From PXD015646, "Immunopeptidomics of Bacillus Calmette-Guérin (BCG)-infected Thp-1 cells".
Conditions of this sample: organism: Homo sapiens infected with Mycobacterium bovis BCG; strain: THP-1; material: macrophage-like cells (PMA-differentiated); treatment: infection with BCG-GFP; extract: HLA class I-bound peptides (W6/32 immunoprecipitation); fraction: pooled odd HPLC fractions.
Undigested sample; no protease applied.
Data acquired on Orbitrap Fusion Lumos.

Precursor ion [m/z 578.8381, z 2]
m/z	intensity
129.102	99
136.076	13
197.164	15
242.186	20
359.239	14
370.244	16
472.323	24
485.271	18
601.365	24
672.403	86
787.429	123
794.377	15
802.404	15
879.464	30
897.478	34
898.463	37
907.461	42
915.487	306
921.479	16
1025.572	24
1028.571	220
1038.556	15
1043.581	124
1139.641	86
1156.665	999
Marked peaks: y3 +ARL at 359.239; y4 +I at 472.323; y5 +E at 601.365; y6 +A at 672.403; y7 +D at 787.429; y8 +Q at 915.487; y9 +L at 1028.571; b2 +KL at 242.186; b3 +Q at 370.244; b4 +D at 485.271; b9 at 1025.572; y8-18 at 897.478; y8-17 at 898.463; prec at 1156.665
First choice: KLQDAEIARL
Reliability: 0.99
Chemical formula: C50H89N15O16; Calculated mass: 1155.6612 Da; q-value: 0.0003; Protein: Protein S100-A6 (S100A6, P06703)